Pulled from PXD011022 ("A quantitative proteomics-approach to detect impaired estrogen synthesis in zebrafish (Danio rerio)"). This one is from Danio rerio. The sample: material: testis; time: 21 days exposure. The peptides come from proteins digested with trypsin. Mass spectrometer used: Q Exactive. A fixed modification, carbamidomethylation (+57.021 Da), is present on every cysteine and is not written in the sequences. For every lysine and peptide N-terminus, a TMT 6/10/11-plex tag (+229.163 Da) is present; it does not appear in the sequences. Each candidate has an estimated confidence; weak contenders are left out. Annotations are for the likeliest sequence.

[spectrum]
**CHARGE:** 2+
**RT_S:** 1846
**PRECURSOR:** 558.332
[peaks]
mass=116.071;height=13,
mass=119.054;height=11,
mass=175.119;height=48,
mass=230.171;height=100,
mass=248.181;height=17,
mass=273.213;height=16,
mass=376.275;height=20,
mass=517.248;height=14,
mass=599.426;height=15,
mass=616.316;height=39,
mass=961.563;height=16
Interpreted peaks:
ion	m/z
y1	175.119
y5	599.426
b3	517.248
b4	616.316
whole tag	230.171
Sequence: DGDVLVLR (0.70)
Precursor neutral mass: 1114.649 Da